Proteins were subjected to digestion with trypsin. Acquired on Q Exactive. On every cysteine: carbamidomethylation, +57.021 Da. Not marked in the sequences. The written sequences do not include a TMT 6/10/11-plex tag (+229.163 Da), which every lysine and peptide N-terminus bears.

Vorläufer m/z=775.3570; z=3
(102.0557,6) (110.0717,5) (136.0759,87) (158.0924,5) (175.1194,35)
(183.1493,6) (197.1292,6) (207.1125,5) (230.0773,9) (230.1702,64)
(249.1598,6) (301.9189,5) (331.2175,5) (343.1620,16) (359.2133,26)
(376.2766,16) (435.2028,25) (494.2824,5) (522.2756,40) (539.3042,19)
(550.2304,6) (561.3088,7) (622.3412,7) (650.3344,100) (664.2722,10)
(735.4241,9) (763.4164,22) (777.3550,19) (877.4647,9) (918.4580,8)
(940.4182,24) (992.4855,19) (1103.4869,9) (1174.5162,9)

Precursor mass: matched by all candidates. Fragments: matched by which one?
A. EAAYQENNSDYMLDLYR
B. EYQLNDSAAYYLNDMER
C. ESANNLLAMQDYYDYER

Chosen: B (EYQLNDSAAYYLNDMER).

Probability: 99%
Fragment ions: 650.3344 b3+; 136.0759 immonium Y; 230.1702 whole tag; 522.2756 b2+; 175.1194 y1+; 359.2133 b1+; 435.2028 y3+; 940.4182 y7+; 763.4164 b4+; 992.4855 b6+; 777.3550 y6+; 343.1620 internal-LND; 664.2722 y5+; 1103.4869 y8+; 230.0773 internal-ND; 877.4647 b5+; 735.4241 a4+; 1174.5162 y9+; 622.3412 a3+; 102.0557 immonium E; 550.2304 y4+; 494.2824 a2+; 331.2175 a1+; 158.0924 y1-NH3+